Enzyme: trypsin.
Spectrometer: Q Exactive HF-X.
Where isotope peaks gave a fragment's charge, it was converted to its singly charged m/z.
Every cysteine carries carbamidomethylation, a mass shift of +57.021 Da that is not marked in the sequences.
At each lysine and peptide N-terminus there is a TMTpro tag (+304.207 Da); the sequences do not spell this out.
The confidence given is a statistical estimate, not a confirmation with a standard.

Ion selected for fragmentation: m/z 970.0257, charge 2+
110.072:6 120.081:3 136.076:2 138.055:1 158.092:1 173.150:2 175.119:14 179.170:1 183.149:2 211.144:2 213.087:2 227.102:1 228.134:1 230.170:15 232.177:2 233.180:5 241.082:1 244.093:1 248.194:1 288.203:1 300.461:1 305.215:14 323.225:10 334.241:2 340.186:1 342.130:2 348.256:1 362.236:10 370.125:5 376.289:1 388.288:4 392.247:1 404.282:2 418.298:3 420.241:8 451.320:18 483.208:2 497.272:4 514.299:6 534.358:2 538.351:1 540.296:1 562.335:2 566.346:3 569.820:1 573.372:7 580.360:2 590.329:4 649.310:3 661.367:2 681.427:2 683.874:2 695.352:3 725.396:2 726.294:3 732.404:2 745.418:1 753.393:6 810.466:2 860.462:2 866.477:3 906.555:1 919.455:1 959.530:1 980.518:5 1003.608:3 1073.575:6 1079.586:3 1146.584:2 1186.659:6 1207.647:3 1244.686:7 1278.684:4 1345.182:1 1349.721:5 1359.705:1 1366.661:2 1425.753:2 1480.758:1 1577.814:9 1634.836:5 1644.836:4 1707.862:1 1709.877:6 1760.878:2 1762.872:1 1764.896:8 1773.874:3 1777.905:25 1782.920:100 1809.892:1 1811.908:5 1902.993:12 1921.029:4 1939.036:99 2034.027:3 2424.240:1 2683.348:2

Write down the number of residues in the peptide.
It has 14 residues.

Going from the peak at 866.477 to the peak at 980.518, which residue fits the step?
The observed gap, 114.041, agrees with the residue mass of asparagine (N), 114.043.

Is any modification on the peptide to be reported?
No.

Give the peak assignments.
* 175.119 = y1+ +R
* 514.299 = y4+ +PLE
* 661.367 = y5+ +F
* 732.404 = y6+ +A
* 860.462 = y7+ +Q
* 959.530 = y8+ +V
* 1073.575 = y9+ +N
* 1186.659 = y10+ +L
* 1349.721 = y11+ +Y
* 1480.758 = y12+ +M
* 1577.814 = y13+ +P
* 362.236 = b1+ +G
* 590.329 = b3+ +PM
* 753.393 = b4+ +Y
* 866.477 = b5+ +L
* 980.518 = b6+ +N
* 1079.586 = b7+ +V
* 1207.647 = b8+ +Q
* 1278.684 = b9+ +A
* 1425.753 = b10+ +F
* 158.092 = y1-NH3+
* 497.272 = y4-NH3+
* 334.241 = a1+
* 562.335 = a3+
* 725.396 = a4+
* 1939.036 = precursor+
* 120.081 = imm F
* 136.076 = imm Y
* 305.215 = cleaved tag

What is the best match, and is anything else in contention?
GPMYLNVQAFPLER
Confidence: almost certain, 99%
Also possible: none

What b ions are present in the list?
b1, b3, b4, b5, b6, b7, b8, b9 and b10.